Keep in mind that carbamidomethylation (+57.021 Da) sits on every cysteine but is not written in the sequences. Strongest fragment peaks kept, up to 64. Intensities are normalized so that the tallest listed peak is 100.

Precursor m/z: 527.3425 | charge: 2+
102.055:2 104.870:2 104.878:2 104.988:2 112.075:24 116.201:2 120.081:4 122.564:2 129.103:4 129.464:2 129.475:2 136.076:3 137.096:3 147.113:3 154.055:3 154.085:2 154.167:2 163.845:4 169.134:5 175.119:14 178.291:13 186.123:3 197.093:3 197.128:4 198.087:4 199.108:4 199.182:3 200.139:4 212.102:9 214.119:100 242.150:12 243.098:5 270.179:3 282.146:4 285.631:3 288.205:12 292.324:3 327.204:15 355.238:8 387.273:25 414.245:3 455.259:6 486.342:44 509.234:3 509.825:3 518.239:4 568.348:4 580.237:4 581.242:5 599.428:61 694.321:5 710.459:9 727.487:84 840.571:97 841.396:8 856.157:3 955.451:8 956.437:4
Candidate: GK(+27.99)LQLVVLR
Posterior probability: 85%
Modified residues: formylation on K2
Error: -0.2 ppm
Share of listed intensity explained: 73%
Bonds covered: 7 of 8
From protein: Tight junction protein 2 (Tjp2, Q9Z0U1)
Precursor neutral mass: 1052.670 Da
Annotation: 175.119 (y1); 186.123 (a2); 197.093 (b2-NH3); 214.119 (b2); 242.150 (internal LQ); 288.205 (y2); 327.204 (b3); 355.238 (internal LQL); 387.273 (y3); 455.259 (b4); 486.342 (y4); 568.348 (b5); 599.428 (y5); 710.459 (y6-NH3); 727.487 (y6); 840.571 (y7)

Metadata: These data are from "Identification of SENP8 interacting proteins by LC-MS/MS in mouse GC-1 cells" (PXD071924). Organism(s): Mus musculus. Recorded for this sample: strain: GC-1 spermatogonial cell line; material: cell lysate; extract: anti-Flag immunoprecipitation, in-gel digest. Protease for the digest: trypsin. MS used: Orbitrap Fusion Lumos. Fragments with a clear isotope pattern were recalculated as singly charged ions.